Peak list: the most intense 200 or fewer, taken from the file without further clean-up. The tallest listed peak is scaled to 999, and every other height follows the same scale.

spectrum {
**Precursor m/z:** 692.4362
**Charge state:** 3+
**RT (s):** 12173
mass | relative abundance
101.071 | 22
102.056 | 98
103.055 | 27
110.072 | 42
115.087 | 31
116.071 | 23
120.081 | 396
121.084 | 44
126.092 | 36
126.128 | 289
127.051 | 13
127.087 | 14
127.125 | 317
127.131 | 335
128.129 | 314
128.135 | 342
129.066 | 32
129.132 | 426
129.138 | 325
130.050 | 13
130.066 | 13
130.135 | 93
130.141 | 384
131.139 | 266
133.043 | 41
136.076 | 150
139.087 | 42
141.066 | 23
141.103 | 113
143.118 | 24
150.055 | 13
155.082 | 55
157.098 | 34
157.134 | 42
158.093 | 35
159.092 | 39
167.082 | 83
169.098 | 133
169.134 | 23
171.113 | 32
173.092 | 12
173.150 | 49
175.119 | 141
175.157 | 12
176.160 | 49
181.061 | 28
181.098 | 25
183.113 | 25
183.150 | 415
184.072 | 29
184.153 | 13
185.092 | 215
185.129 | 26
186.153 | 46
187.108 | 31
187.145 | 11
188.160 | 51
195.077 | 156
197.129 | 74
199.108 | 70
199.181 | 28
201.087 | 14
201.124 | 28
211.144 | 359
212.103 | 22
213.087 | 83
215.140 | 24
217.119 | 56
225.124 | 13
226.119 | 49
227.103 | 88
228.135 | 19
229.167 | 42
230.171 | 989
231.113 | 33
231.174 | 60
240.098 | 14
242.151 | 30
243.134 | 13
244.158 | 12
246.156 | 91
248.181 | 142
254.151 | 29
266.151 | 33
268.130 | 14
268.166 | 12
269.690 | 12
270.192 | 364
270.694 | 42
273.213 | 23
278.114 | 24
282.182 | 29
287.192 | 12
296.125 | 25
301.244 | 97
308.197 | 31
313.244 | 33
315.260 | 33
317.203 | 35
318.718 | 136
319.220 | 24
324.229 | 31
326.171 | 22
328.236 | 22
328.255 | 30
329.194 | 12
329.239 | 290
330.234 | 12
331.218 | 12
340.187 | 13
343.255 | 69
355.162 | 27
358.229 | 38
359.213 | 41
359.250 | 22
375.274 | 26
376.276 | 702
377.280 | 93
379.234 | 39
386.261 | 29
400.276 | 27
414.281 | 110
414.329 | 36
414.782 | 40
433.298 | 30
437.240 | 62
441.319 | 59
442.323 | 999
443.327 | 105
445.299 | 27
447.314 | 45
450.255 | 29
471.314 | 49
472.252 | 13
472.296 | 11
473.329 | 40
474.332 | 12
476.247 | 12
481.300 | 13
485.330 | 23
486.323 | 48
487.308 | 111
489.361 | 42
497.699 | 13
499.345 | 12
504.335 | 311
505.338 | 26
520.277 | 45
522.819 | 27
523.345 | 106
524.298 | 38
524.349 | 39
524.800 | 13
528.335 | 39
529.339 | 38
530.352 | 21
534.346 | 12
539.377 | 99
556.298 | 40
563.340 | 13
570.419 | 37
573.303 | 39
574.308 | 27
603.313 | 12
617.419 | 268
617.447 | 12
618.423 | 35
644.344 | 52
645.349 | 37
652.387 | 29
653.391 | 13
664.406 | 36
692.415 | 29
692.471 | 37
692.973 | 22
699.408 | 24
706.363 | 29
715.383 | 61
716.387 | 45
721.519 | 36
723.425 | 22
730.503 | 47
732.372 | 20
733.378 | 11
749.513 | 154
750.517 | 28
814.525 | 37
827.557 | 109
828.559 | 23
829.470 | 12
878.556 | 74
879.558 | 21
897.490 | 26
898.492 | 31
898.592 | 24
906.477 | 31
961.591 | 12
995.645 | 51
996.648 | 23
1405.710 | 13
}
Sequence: [TMT6plex]-VLPPLETTPAPLIQK[TMT6plex], secure
Modified residues: a TMT 6/10/11-plex tag on the N-terminus and a TMT 6/10/11-plex tag on K15
Chemical formula: C92[13C]8H169N19[15N]2O25
Intensity explained: 55%
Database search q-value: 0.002
Specificity: one end was not made by the enzyme
Order not fixed by the main ion series: P4-L5
Fragment annotation: 101.07: Imm-Q; 102.06: Imm-E; 126.13: reporter ion; 127.13: reporter ion; 127.13: reporter ion; 128.13: reporter ion; 128.14: reporter ion; 129.13: reporter ion; 129.14: reporter ion; 130.14: reporter ion; 130.14: reporter ion; 131.14: reporter ion; 230.17: tag ion; 231.17: tag ion 13C; 244.16: y2-NH3 2+; 266.15: internal PAP; 282.18: internal APL; 301.24: a1; 308.20: internal LPP; 324.23: internal PLI; 329.24: b1; 340.19: internal PLE; 359.25: y1-NH3; 376.28: y1; 377.28: y1 13C; 379.23: internal PAPL; 414.28: y5 2+; 414.33: a2; 414.78: y5 2+ 13C; 437.24: internal PPLE; 442.32: b2; 443.33: b2 13C; 486.32: y2-H2O; 487.31: y2-NH3; 504.34: y2; 505.34: y2 13C; 539.38: b3; 617.42: y3; 618.42: y3 13C; 721.52: a5; 730.50: y4; 749.51: b5; 750.52: b5 13C; 827.56: y5; 828.56: y5 13C; 878.56: b6; 879.56: b6 13C; 898.59: y6; 961.59: b7-H2O; 995.65: y7; 996.65: y7 13C

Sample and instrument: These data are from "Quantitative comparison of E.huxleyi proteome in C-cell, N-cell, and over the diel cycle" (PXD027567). The sample was sourced from Emiliania huxleyi. Digestion protease: trypsin. The fragmentation method was HCD, and the measurements were made on Q Exactive HF.